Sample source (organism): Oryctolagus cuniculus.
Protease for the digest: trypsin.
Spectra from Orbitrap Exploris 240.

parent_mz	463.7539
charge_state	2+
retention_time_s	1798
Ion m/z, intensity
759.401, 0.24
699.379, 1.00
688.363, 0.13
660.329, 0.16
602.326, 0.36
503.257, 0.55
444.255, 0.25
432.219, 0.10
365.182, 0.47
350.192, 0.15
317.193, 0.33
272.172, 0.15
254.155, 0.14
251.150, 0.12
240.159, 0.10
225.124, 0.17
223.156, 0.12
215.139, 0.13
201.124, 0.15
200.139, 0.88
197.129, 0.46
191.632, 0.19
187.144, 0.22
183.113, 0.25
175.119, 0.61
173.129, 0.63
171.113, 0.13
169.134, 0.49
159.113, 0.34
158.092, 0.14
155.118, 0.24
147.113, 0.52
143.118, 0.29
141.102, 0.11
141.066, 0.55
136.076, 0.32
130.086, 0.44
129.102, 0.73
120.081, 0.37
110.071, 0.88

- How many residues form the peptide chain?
  9 amino acid residues.

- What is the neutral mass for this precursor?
  925.493 Da, the result of (m/z minus 1.00728) times 2.

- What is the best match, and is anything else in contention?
  NLPVADAAR
Estimated probability: 99%

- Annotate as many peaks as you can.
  {"y1-NH3": 158.092, "y1": 175.119, "a2": 200.139, "y3": 317.193, "y7^2+": 350.192, "y4": 432.219, "y5": 503.257, "y6": 602.326, "y7": 699.379}

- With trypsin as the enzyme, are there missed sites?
  The peptide contains none.